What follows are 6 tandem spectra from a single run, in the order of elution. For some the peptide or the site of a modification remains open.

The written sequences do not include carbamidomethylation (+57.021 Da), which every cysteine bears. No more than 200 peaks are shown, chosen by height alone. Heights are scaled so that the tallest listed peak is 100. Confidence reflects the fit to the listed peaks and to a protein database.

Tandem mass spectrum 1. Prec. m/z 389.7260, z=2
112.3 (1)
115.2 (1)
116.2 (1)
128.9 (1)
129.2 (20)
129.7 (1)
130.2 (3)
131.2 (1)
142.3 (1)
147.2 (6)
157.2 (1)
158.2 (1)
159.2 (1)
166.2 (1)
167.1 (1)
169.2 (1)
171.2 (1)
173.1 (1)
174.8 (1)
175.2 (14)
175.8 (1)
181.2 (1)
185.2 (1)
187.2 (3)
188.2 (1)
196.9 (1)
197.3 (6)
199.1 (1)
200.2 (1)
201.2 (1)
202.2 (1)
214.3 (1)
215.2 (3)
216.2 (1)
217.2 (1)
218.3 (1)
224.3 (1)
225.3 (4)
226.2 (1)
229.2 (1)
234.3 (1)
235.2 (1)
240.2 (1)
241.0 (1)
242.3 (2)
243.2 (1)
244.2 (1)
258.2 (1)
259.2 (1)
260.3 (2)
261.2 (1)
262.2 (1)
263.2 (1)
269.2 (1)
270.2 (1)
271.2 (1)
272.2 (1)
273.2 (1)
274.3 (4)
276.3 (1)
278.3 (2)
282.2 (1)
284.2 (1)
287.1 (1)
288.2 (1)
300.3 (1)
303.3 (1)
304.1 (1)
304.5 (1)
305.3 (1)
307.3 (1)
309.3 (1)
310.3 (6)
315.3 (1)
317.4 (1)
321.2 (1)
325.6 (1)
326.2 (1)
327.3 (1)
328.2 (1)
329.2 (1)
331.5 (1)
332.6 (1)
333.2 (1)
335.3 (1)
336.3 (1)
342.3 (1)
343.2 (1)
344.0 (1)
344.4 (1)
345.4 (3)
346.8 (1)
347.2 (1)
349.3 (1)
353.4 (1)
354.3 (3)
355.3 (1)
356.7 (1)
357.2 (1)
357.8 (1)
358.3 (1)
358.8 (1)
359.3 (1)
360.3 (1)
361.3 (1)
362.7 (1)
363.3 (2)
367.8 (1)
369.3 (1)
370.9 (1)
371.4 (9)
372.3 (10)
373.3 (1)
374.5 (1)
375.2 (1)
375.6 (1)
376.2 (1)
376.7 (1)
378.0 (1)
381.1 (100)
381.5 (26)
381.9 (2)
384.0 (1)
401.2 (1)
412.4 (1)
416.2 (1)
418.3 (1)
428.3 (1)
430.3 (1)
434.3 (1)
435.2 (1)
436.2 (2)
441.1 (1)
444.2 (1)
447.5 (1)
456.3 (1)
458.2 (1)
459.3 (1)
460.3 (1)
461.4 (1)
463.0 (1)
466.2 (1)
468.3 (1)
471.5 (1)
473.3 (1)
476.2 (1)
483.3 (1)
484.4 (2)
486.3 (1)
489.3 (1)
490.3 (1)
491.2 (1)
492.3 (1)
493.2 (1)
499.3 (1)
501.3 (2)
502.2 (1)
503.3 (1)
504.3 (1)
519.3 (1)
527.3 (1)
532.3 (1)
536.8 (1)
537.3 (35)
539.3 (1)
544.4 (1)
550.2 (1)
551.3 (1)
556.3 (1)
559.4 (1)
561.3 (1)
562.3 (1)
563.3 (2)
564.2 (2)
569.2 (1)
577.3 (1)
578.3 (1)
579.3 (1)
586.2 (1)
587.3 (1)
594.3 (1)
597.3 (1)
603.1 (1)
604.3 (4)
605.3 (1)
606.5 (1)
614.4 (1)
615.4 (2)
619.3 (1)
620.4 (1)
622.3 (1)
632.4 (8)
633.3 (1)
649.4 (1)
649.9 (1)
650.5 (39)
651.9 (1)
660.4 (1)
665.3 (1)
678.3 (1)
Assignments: 147.2 y1, 436.2 y4, 537.3 y5, 650.5 y6, 242.3 b2, 632.4 b6, 129.2 y1-H2O, 225.3 b2-NH3, 604.3 a6, 381.1 prec-H2O++, 633.3 b6 isotope
Top hit: KITSAMK - 95%
PTMs: none; Molecular formula: C33H63N9O10S; Intensity explained: 57%; Protein's organism: Prymnesium parvum; Order not fixed by the main ion series: S4-M6

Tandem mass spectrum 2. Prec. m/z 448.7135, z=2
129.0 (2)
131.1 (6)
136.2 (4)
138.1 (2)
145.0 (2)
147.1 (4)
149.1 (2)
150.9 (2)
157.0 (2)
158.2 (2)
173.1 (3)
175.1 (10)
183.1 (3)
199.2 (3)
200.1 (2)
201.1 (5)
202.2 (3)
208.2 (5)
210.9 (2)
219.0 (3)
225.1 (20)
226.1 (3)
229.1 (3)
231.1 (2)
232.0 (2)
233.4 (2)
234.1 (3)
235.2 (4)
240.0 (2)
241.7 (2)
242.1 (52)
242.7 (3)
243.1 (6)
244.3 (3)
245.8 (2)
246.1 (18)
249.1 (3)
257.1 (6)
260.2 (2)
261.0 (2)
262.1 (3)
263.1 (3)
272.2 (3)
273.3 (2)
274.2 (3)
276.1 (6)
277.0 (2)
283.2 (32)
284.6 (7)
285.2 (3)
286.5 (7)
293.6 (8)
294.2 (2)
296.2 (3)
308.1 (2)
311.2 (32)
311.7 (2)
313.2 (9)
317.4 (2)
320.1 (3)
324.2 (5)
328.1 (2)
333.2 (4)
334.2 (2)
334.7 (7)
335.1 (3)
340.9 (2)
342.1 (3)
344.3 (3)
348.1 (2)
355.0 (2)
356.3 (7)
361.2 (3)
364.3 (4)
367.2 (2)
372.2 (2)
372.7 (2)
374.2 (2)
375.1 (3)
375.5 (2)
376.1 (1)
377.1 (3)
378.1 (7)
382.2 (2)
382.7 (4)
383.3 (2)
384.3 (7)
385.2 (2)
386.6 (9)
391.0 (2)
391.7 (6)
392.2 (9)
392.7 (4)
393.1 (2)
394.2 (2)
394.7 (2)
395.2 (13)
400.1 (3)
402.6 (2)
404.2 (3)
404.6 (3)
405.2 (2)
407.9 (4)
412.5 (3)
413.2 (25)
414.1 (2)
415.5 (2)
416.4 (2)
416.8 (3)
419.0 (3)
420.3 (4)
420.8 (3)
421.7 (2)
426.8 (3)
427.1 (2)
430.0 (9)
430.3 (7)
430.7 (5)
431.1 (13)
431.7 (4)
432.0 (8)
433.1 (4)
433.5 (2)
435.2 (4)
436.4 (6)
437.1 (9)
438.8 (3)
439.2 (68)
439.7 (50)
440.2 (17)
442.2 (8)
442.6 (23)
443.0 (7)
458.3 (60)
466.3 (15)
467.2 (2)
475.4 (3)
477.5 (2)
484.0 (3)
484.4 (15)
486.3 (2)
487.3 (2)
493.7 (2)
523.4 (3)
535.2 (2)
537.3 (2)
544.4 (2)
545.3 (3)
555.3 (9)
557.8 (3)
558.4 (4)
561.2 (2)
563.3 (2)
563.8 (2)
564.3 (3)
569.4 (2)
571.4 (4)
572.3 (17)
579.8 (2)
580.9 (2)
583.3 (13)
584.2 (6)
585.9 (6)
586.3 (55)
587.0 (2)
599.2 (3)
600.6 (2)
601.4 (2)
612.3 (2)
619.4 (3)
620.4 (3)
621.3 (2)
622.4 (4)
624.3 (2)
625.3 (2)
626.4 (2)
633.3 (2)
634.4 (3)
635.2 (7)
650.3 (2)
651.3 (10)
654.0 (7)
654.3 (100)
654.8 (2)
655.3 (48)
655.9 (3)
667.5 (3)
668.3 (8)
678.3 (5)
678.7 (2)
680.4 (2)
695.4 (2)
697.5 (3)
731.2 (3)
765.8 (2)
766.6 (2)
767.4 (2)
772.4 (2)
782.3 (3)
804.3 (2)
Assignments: none made
Top hit: unidentified

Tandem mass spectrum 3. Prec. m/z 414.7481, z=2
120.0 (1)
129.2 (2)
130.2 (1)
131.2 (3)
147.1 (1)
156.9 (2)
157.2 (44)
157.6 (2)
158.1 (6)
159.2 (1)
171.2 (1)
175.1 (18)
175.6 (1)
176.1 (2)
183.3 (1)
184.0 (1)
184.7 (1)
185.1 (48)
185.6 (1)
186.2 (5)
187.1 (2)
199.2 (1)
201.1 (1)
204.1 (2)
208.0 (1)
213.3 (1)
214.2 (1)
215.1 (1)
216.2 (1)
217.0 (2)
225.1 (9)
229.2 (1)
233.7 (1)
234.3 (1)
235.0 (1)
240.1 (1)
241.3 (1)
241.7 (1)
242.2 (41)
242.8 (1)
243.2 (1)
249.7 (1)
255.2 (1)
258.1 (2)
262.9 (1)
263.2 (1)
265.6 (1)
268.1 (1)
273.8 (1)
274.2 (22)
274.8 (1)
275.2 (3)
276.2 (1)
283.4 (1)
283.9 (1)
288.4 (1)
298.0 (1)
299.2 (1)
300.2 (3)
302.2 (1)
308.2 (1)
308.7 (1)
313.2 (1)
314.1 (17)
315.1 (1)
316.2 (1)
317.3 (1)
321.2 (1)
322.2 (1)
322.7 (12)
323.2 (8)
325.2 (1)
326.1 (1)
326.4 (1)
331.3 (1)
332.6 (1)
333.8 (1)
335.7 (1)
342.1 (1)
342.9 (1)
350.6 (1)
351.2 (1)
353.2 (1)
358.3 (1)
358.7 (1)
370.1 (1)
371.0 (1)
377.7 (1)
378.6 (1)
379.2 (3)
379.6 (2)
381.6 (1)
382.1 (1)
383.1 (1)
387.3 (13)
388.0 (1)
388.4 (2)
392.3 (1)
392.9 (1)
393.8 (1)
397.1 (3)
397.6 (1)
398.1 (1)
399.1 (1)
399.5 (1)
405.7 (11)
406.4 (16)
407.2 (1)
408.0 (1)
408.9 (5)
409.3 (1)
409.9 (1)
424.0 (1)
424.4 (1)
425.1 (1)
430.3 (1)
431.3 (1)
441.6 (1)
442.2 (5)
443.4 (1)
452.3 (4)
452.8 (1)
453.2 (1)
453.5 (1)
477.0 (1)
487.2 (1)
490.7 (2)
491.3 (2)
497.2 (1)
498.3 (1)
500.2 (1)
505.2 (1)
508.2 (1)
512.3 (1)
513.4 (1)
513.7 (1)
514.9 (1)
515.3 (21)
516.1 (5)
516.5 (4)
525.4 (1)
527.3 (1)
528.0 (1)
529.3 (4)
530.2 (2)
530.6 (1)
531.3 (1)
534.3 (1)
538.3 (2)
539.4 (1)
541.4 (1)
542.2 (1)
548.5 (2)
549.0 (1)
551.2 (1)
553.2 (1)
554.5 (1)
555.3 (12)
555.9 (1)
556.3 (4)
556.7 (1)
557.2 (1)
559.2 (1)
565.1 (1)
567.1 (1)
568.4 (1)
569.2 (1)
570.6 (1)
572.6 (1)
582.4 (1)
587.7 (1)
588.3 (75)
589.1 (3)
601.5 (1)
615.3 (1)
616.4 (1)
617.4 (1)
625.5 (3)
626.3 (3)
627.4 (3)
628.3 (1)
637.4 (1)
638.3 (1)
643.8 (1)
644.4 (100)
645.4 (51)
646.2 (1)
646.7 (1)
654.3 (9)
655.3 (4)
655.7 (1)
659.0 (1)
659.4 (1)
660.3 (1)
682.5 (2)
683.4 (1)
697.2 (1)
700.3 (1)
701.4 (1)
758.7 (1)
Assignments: 175.1 y1, 274.2 y2, 387.3 y3, 515.3 y4, 258.1 y4++, 644.4 y5, 322.7 y5++, 379.2 y6++, 185.1 b2, 314.1 b3, 442.2 b4, 555.3 b5, 654.3 b6, 157.2 a2, 405.7 prec-H2O++, 443.4 b4 isotope, 516.1 y4 isotope, 645.4 y5 isotope, 655.3 b6 isotope
Top hit: AIEQIVR - 90%
PTMs: none; Molecular formula: C36H65N11O11; Intensity explained: 54%; Order not fixed by the main ion series: none

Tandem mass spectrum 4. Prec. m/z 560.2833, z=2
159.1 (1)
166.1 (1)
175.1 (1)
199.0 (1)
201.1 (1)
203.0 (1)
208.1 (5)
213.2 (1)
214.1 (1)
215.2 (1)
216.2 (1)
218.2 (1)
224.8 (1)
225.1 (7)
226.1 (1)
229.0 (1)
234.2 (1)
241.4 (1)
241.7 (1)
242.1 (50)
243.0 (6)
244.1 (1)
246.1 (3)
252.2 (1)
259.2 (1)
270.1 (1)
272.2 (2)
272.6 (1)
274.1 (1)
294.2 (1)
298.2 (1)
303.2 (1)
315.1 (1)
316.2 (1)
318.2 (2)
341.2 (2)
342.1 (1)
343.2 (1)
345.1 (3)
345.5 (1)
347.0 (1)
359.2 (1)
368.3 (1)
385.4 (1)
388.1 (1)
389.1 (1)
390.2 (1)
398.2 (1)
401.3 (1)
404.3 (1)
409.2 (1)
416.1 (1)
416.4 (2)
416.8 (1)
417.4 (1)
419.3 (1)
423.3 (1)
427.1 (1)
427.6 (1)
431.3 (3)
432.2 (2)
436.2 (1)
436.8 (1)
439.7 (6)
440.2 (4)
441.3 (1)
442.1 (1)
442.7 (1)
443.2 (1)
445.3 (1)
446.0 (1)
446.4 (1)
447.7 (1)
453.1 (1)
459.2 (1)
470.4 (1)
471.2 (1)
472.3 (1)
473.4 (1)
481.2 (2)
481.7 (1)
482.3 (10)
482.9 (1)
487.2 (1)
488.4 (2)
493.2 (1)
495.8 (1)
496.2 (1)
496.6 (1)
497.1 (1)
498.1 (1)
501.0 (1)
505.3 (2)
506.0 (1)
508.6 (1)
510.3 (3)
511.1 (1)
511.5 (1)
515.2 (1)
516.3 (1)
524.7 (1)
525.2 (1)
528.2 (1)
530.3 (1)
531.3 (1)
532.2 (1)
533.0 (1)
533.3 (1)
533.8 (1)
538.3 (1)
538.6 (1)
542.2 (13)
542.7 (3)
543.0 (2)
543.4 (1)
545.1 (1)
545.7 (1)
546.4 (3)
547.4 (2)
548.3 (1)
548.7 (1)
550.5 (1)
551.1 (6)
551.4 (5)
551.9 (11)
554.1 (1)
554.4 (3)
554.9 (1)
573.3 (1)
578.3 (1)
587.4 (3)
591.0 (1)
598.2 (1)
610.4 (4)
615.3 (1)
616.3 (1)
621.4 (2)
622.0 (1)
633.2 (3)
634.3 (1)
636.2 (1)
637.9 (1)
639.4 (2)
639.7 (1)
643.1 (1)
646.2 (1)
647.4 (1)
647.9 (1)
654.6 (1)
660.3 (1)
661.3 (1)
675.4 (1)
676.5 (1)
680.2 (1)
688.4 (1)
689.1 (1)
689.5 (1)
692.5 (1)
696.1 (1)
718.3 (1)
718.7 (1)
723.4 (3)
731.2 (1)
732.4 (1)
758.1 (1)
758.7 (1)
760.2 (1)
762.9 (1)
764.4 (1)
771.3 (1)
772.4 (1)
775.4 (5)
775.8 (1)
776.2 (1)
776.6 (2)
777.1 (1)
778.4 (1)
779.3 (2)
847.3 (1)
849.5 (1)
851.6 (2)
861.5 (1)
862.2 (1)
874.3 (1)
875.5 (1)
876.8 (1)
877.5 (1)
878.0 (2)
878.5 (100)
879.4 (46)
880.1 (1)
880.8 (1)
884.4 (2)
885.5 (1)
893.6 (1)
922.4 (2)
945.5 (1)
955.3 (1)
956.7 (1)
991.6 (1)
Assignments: none made
Top hit: unassigned

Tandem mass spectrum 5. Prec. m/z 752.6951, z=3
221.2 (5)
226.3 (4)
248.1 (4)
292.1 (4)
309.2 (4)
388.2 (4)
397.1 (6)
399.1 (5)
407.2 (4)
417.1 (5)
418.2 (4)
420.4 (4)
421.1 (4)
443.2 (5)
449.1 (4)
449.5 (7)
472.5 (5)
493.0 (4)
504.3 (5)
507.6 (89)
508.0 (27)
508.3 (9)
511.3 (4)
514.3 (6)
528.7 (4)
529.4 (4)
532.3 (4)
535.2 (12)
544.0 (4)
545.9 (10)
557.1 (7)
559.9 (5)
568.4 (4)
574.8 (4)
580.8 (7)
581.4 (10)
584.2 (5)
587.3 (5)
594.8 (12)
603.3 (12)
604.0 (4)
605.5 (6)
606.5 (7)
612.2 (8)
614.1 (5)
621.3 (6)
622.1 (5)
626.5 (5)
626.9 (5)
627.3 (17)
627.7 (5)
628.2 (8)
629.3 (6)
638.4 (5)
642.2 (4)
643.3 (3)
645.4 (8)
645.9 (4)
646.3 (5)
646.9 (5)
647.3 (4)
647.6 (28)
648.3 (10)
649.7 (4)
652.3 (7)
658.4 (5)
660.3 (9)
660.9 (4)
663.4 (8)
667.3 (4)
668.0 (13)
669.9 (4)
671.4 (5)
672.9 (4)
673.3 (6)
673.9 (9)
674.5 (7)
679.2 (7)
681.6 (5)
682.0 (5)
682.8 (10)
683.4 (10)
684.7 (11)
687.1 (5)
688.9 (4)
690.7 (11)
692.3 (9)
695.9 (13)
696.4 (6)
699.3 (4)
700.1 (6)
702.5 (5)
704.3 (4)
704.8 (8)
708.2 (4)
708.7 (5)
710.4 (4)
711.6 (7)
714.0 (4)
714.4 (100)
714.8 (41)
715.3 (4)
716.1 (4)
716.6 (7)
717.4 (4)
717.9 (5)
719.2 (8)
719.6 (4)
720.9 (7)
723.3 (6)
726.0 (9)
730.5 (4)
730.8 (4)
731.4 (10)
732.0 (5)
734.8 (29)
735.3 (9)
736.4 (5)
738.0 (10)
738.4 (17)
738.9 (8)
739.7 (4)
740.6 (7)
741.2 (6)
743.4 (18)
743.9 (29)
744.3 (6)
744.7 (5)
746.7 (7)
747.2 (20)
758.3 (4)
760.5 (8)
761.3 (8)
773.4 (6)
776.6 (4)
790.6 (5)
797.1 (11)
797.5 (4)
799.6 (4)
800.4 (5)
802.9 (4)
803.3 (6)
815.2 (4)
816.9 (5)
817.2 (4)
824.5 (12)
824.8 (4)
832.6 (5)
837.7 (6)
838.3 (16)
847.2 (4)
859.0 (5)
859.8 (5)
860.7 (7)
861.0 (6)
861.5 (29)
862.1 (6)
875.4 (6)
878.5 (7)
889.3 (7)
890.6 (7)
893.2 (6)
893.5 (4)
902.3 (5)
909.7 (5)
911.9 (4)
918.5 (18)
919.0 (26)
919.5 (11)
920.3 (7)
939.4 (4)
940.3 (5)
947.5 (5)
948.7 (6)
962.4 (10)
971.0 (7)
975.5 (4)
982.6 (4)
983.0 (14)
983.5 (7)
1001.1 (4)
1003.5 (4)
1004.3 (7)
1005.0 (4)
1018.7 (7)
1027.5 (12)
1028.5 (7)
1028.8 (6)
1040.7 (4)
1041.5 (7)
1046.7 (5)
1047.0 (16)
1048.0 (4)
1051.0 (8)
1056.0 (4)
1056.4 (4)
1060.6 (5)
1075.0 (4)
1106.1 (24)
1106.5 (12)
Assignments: none made
Top hit: not identified

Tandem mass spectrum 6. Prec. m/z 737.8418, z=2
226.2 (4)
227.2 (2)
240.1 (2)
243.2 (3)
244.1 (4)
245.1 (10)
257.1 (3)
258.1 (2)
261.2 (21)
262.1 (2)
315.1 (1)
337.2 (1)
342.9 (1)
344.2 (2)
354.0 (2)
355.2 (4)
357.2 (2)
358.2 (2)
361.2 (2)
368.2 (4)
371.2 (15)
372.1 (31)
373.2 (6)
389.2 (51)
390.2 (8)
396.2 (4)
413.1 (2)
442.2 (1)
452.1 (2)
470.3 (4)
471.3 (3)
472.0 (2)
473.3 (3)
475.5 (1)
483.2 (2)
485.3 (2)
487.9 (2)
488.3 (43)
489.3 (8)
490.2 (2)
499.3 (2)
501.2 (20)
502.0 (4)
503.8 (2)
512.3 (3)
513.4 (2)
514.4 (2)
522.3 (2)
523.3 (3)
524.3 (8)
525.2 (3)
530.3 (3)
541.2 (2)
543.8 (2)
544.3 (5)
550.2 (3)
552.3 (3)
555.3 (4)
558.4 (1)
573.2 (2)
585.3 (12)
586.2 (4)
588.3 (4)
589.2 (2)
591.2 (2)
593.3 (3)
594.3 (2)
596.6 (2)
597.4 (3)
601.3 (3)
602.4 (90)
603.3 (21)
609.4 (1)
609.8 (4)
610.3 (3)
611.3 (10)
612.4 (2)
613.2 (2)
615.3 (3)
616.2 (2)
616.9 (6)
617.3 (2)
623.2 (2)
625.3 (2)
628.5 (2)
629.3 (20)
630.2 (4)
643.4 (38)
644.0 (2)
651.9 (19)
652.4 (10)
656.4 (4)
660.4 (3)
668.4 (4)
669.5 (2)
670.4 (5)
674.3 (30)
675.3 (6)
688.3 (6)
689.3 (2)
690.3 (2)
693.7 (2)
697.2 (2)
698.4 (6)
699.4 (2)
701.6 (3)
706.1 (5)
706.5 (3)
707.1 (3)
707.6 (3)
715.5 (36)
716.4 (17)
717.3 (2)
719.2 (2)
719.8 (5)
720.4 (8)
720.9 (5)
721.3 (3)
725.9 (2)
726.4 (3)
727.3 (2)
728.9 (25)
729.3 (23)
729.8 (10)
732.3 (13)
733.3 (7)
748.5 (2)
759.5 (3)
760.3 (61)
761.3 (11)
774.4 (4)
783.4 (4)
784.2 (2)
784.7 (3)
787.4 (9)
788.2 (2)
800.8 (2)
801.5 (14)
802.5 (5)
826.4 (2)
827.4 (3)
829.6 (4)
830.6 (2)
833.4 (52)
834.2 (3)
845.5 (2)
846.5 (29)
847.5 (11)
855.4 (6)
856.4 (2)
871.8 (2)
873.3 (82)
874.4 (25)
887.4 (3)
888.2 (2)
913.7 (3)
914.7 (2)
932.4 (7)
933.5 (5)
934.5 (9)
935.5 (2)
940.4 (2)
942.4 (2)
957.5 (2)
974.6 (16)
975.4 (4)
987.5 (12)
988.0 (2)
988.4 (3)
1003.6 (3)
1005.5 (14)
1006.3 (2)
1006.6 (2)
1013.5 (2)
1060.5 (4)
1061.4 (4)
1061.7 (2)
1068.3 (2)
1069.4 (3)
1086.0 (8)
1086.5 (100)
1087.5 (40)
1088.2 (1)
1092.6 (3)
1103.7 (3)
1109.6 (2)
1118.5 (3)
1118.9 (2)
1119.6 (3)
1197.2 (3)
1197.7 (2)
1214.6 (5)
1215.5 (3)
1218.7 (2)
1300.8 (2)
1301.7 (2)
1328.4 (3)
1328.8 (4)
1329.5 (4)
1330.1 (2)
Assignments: none made
Top hit: no confident match

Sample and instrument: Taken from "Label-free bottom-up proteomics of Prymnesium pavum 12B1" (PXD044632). Derived from Prymnesium parvum. The proteins had been digested by trypsin. Fragmentation by CID; spectra measured on Orbitrap Fusion. Fragment tolerance: 0.5 m/z.